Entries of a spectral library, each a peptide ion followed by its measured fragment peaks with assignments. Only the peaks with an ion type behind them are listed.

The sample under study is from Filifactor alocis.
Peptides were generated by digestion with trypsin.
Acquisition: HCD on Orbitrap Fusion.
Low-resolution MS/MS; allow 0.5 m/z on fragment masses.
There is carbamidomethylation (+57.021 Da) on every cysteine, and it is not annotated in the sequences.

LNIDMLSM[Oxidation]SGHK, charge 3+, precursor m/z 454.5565
147.1;579 = y1
171.2;498 = y3++ or b3++
200.1;883 = a2
211.0;256 = b2-NH3
228.1;999 = b2
284.1;287 = y2
428.1;259 = y4
439.2;306 = b4-NH3
511.0;234 = y9++ or b9++
662.3;929 = y6
663.2;339 = y6 iso1
775.3;578 = y7
906.4;243 = y8
1021.4;622 = y9 or b9
Reliability: 99%

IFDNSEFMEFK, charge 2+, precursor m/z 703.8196
147.1;82 = y1
233.2;904 = a2
261.1;199 = b2
276.2;64 = y2-H2O
294.2;167 = y2
376.2;96 = b3
405.1;95 = y3-H2O
423.1;144 = y3
554.2;242 = y4
647.2;68 = y10++
701.3;215 = y5
830.3;152 = y6
917.2;210 = y7
918.3;76 = y7 iso1
1014.4;67 = y8-NH3
1031.4;309 = y8
1032.4;208 = y8 iso1
1128.3;92 = y9-H2O
1129.4;175 = y9-NH3
1130.3;97 = y9-NH3 iso1
1146.4;999 = y9
1147.3;512 = y9 iso1
1276.4;61 = y10-NH3
1293.5;362 = y10
1294.4;195 = y10 iso1
Reliability: 99%

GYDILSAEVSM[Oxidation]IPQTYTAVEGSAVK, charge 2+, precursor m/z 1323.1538
336.1;105 = b3
449.2;187 = b4
534.2;111 = a5
562.2;132 = b5
590.3;179 = y6
702.2;81 = b7-H2O
760.3;202 = y8
821.3;94 = a8
831.2;130 = b8-H2O
861.4;115 = y9
930.2;131 = b9-H2O
948.4;176 = b9
1035.5;90 = b10
1125.4;81 = y11
1182.3;104 = b11
1183.4;78 = b11 iso1
1277.5;78 = b12-H2O
1295.6;88 = b12
1350.5;988 = y13
1351.5;999 = y13 iso1
1463.7;126 = y14
1464.7;94 = y14 iso1
1697.7;162 = y16
1698.7;143 = y16 iso1
Reliability: 99%